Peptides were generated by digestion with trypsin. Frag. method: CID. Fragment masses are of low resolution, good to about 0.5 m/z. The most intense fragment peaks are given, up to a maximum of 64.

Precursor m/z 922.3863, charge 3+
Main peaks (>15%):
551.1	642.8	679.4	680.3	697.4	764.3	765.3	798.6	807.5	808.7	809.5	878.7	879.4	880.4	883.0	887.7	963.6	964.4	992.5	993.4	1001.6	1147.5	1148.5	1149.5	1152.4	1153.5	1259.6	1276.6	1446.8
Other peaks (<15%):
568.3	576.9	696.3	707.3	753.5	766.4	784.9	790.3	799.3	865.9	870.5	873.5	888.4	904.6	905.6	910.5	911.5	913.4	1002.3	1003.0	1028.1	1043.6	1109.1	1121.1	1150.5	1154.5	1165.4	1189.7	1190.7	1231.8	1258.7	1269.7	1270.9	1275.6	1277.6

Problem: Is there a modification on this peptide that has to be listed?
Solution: Yes. To be listed: carbamidomethylation on C3, carbamidomethylation on C6 and carbamidomethylation on C14.

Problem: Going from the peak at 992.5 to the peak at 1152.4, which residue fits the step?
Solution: The two peaks differ by 159.9; this matches cysteine (C) with carbamidomethylation, residue mass 160.0.

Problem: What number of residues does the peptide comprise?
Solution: The peptide has 22 residues.

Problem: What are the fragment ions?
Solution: b4 = 551.1 | y9++ = 576.9 | y16+++ = 642.8 | b11++ = 707.3 | y6 = 764.3 | y6 M+1 = 765.3 | b13++ = 807.5 | y7 = 879.4 | y7 M+1 = 880.4 | b14++ = 887.7 | y16++ = 963.6 | y8 = 992.5 | y8 M+1 = 993.4 | b16++ = 1001.6 | y17++ = 1043.6 | y9 = 1152.4 | y9 M+1 = 1153.5 | y19++ = 1189.7 | b20++ = 1231.8 | y20++ = 1269.7

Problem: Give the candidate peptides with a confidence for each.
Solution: LNC[Carbamidomethyl]YEC[Carbamidomethyl]QSKDDTVC[Carbamidomethyl]LDPFTDER
Chance of being right: 99%
Alternative assignments: none close